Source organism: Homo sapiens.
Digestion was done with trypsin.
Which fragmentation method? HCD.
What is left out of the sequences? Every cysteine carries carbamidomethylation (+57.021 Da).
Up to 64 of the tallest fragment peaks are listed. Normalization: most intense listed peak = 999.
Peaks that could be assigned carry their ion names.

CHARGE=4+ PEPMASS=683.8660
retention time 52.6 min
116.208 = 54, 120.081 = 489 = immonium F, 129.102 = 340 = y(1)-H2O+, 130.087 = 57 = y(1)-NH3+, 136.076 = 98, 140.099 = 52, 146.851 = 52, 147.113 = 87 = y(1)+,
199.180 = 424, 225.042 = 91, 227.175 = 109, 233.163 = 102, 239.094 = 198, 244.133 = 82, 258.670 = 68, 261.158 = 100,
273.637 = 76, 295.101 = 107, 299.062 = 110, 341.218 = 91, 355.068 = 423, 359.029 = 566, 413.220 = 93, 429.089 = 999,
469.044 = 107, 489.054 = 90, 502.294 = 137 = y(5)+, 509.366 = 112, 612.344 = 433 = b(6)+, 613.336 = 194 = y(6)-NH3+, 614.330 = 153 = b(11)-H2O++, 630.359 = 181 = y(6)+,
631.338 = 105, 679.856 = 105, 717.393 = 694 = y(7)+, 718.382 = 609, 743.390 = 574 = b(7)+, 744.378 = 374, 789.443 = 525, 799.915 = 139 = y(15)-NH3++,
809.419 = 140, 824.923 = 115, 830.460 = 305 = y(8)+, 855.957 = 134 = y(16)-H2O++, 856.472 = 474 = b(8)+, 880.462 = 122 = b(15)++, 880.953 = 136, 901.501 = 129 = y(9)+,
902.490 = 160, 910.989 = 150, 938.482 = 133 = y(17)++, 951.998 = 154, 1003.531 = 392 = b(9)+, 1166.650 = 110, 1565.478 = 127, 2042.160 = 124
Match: KAQANVMLFLEEKEQAALSQANGIK with an M+1 precursor
Chance of being right: 85%
Competing matches: none in contention
Mods: none; Formula: C119H199N33O38S; Calculated mass: 2730.4375 Da; Explained intensity: 42%